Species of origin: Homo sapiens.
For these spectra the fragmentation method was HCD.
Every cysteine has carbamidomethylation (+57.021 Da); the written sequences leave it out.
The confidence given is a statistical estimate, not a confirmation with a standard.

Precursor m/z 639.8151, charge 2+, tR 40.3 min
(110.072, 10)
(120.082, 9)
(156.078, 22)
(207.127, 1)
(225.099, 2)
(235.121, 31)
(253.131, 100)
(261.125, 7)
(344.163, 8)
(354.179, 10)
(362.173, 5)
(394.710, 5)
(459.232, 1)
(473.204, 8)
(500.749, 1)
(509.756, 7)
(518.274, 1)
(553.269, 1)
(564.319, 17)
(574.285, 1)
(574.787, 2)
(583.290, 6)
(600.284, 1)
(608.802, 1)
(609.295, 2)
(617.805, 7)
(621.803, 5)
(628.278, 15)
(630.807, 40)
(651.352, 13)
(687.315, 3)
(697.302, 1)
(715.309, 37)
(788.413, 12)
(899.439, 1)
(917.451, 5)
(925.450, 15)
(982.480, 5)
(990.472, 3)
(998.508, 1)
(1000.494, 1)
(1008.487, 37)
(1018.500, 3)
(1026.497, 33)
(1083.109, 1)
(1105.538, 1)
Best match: (+42.01)-AFTEHSPLTPH
Estimated confidence: very high
Formula: C58H83N15O18
Calculated mass: 1277.6041 Da
Precursor error: +9.1 ppm
Bonds covered: 9 of 10
Protein: Ciliary neurotrophic factor (CNTF, P26441)
Order not shown by the fragments: P7-L8
Labelled peaks: 110.07 = Imm-H, 120.08 = Imm-F, 156.08 = y1, 225.10 = internal HS, 235.12 = y2-H2O, 253.13 = y2, 261.13 = b2, 344.16 = b3-H2O, 354.18 = y3, 362.17 = b3, 394.71 = y7++, 459.23 = y8++, 473.20 = b4-H2O, 500.75 = y9-H2O++, 509.76 = y9++, 553.27 = b10-H2O++, 564.32 = y5, 574.29 = y10-H2O++, 574.79 = y10-H2O++ isotope, 583.29 = y10++, 600.28 = a5, 628.28 = b5, 630.81 = p-H2O++, 651.35 = y6, 687.32 = a6, 697.30 = b6-H2O, 715.31 = b6, 788.41 = y7, 899.44 = y8-H2O, 917.45 = y8, 925.45 = b8, 998.51 = a9, 1000.49 = y9-H2O, 1008.49 = b9-H2O, 1018.50 = y9, 1026.50 = b9, 1105.54 = b10-H2O